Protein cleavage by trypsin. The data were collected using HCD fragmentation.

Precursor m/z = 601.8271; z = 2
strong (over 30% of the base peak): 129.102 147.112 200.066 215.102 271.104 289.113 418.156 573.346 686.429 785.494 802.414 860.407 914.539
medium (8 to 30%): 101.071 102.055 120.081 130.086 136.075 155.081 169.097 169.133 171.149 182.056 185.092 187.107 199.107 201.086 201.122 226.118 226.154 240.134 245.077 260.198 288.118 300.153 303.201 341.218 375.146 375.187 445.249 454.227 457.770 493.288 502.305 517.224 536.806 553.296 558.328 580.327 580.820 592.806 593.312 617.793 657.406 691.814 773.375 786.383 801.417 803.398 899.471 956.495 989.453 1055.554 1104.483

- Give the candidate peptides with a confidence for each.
  (carb)-SSAEVIAQARK (prob. 90%)

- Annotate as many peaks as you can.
  686.43 y6; 129.10 y1-H2O; 573.35 y5; 418.16 b4; 785.49 y7; 147.11 y1; 289.11 b3; 914.54 y8; 271.10 b3-H2O; 200.07 b2-H2O; 130.09 y1-NH3; 517.22 b5; 536.81 y10++; 102.06 E immonium; 201.09 internal AE; 502.31 y4; 593.31 prec-NH3++; 288.12 internal SAE; 300.15 internal AEV; 493.29 y9++; 457.77 y8++; 101.07 Q immonium

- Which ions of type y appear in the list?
  y1, y4, y5, y6, y7, y8, y9 and y10.

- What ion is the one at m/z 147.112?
  The signal at m/z 147.112 is annotated y1: the last residue (K), charge 1+.

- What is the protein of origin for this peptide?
  Dihydropyrimidinase-related protein 2 (DPYSL2, Q16555), residues 259 to 269.